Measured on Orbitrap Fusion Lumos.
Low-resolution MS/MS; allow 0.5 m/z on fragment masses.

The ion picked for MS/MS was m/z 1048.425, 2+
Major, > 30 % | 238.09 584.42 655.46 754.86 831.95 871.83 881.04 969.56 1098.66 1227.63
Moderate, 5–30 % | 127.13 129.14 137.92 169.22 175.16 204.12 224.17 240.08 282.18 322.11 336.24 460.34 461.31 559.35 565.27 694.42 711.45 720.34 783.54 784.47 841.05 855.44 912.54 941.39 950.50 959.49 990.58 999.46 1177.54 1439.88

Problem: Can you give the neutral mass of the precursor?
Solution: The expression (m/z − 1.00728) × 2 evaluates to 2094.835 Da.

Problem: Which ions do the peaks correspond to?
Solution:
175.16,y(1)
584.42,y(6)
655.46,y(7)
784.47,y(8)
855.44,y(9)
912.54,y(10)
969.56,y(11)
1098.66,y(12)
1227.63,y(13)
1439.88,y(15)
720.34,y(15)^2
881.04,y(18)^2
336.24,b(3)
711.45,y(15)-H2O^2
754.86,y(16)-H3PO4^2
783.54,y(17)-H3PO4^2
831.95,y(18)-H3PO4^2
238.09,b(3)-H3PO4
559.35,b(6)-H3PO4
999.46,precursor-H3PO4^2

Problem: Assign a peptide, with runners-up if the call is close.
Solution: S[+79.9663]PAPGS[+79.9663]PDEEGGAEAPAAGIR, 99%